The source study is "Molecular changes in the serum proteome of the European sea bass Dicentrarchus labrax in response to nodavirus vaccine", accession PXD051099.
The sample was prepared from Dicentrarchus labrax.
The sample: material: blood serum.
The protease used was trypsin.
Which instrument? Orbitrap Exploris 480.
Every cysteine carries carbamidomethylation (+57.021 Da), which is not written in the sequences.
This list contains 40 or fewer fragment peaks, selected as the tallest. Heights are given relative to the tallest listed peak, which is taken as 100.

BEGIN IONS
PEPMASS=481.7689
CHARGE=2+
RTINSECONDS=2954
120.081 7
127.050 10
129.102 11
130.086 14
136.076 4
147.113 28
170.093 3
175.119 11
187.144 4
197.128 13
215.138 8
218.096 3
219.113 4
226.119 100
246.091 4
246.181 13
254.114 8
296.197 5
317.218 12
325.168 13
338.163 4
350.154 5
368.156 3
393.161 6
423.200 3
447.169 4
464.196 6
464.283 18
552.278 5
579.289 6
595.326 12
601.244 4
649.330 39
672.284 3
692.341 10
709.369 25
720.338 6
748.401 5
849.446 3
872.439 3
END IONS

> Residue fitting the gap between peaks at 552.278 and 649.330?
Here the gap is 97.052, a match for proline (P) with its residue mass of 97.053.

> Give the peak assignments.
175.119 [y1+ +R] | 552.278 [y4+ +YVD] | 649.330 [y5+ +P] | 325.168 [y5++] | 748.401 [y6+ +V] | 849.446 [y7+ +T] | 215.138 [b2+ +LT] | 197.128 [b2-H2O+] | 296.197 [b3-H2O+] | 187.144 [a2+] | 136.076 [Imm-Y]

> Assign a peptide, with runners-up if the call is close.
1) LTVPYVDR	confident, 99%

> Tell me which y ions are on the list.
y1, y4, y5, y6 and y7.

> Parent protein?
coagulation factor Xa (A0A8C4HAE4), residues 380 to 387 (shared; other genes: 1).

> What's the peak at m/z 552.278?
m/z 552.278 corresponds to y4+, i.e. the last 4 residues (YVDR), charge 1+.

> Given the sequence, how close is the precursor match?
That is an error of 0.0 ppm, since the calculated m/z is 481.7689.